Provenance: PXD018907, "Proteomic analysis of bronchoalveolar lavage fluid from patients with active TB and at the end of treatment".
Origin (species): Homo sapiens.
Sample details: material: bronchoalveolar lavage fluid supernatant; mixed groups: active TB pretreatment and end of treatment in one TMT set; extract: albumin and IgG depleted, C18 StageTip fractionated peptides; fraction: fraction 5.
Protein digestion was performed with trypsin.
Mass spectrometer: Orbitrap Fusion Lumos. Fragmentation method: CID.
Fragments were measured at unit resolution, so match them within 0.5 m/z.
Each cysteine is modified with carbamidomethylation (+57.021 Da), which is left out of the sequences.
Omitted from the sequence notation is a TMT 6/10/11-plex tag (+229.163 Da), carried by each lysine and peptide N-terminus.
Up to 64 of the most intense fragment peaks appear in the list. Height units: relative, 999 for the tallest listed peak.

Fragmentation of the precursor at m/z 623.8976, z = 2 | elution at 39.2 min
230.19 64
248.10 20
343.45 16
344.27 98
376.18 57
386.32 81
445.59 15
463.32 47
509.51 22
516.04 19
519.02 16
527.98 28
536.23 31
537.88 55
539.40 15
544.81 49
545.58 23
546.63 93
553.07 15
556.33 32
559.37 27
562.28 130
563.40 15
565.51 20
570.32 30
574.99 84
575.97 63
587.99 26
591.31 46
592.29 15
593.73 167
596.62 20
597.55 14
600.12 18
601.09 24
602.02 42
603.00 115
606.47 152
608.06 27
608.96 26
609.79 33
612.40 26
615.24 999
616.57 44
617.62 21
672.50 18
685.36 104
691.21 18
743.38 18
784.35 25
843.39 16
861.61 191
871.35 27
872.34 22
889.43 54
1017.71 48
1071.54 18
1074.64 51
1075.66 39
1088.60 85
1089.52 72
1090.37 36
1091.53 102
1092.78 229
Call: RGLEVSK (85%); or something else (15%)
Elemental formula: C49[13C]8H101N13[15N]2O15 | Theoretical neutral mass: 1245.7811 Da | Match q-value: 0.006 | Protein match: Coronin-1B (CORO1B, Q9BR76) | Residues: 325-331 | Measured neutral mass: 1245.781 Da
Identified fragments: 376.18 [y1], 463.32 [y2], 562.28 [y3], 861.61 [y6], 386.32 [b1], 556.33 [b3], 685.36 [b4], 784.35 [b5], 871.35 [b6], 615.24 [precursor-H2O++], 563.40 [y3 iso1]